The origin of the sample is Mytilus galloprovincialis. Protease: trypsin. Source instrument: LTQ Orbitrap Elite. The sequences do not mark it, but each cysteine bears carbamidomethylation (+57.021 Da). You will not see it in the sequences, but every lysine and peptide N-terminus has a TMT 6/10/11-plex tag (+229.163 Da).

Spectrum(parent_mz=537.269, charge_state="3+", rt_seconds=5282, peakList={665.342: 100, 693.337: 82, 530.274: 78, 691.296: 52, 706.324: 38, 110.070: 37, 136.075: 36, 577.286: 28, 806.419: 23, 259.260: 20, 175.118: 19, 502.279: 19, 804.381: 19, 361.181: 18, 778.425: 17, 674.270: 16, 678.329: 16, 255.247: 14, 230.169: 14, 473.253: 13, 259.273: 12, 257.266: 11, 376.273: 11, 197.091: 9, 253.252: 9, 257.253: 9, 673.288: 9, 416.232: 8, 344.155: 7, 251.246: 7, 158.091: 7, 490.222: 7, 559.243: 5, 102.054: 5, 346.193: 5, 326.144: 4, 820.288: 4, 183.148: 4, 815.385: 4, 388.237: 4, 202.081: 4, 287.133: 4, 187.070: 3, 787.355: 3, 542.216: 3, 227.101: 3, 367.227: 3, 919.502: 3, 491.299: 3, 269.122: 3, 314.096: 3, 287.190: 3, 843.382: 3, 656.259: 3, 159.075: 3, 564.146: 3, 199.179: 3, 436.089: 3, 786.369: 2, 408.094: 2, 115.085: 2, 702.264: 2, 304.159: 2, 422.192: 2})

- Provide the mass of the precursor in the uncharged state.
  The value is 1608.785 Da, the product of (m/z − 1.00728) and 3.

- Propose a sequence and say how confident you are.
  GEGGYLINSEGER
ID confidence: 99%

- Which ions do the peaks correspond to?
  665.34 = a5; 693.34 = b5; 530.27 = b4; 691.30 = y6; 136.08 = imm Y; 806.42 = b6; 175.12 = y1; 502.28 = a4; 804.38 = y7; 361.18 = y3; 778.43 = a6; 674.27 = y6-NH3; 230.17 = whole tag; 473.25 = b3; 673.29 = y6-H2O; 416.23 = b2; 344.16 = y3-NH3; 158.09 = y1-NH3; 490.22 = y4; 559.24 = y5-H2O; 102.05 = imm E; 388.24 = a2; 202.08 = internal NS; 287.13 = y2-NH3; 187.07 = internal EG; 787.36 = y7-NH3; 919.50 = b7; 287.19 = b1; 159.08 = internal EG-CO; 786.37 = y7-H2O; 304.16 = y2

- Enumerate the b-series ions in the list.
  b1, b2, b3, b4, b5, b6 and b7.

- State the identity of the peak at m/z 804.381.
  The annotation at m/z 804.381 is y7, which stands for the last 7 residues (INSEGER), charge 1+.